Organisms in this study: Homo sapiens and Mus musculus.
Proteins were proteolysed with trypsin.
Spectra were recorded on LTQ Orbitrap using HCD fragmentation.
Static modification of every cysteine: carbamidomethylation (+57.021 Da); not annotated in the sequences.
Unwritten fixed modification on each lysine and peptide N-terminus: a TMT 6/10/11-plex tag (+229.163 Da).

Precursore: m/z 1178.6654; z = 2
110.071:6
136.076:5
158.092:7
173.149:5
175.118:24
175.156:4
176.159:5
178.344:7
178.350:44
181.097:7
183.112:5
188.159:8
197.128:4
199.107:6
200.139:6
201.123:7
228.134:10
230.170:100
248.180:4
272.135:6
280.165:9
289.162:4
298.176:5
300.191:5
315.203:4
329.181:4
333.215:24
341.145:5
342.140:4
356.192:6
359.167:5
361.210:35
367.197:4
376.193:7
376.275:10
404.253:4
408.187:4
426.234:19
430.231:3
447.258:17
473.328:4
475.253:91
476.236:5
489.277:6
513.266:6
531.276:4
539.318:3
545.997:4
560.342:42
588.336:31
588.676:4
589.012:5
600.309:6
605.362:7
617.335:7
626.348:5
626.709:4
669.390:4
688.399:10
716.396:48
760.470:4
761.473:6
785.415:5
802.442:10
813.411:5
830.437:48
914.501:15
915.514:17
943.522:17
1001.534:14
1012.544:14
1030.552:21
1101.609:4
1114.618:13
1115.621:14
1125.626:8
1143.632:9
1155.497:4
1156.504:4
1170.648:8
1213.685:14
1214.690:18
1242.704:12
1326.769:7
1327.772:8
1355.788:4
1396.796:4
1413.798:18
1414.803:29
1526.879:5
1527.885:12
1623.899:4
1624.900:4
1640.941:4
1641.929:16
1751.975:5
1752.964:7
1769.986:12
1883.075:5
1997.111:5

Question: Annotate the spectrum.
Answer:
175.118: y1+
289.162: y2+
376.193: y3+
489.277: y4+
617.335: y5+
914.501: y8+
1001.534: y9+
1114.618: y10+
1213.685: y11+
1326.769: y12+
1413.798: y13+
1526.879: y14+
361.210: b1+
475.253: b2+
588.336: b3+
716.396: b4+
830.437: b5+
943.522: b6+
1030.552: b7+
1143.632: b8+
1242.704: b9+
1355.788: b10+
158.092: y1-NH3+
272.135: y2-NH3+
359.167: y3-NH3+
600.309: y5-NH3+
1751.975: y16-NH3+
813.411: b5-NH3+
1012.544: b7-H2O+
1125.626: b8-H2O+
1623.899: b13-NH3+
333.215: a1+
447.258: a2+
560.342: a3+
688.399: a4+
802.442: a5+
181.097: int(PT-H2O)
183.112: int(IS-H2O)
199.107: int(PT)
200.139: int(NI-CO)
201.123: int(IS)
228.134: int(NI)
280.165: int(LSP-H2O)
298.176: int(LSP)
300.191: int(SIV)
329.181: int(TVQ)
356.192: int(NIQ)
426.234: int(PTVQ)
539.318: int(PTVQI)
626.348: int(PTVQIS)
230.170: tag ion
1115.621: y10+ M+1
1214.690: y11+ M+1
1327.772: y12+ M+1
1414.803: y13+ M+1
1624.900: b13-NH3+ M+1
1752.964: y16-NH3+ M+1

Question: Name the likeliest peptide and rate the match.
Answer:
#1 MNIQNISIVLSPTVQISNR, almost certain, 98%

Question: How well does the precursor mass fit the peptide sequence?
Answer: The error is +0.7 ppm relative to the theoretical m/z of 1178.6646.

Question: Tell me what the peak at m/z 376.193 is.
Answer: The signal at m/z 376.193 corresponds to y3+, namely the last 3 residues (SNR), charge 1+.

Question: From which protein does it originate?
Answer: RalA-binding protein 1 (RALBP1, Q15311, Homo sapiens), residues 337 to 355; number of other genes with the same peptide: 1.

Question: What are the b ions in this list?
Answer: b1, b2, b3, b4, b5, b6, b7, b8, b9 and b10.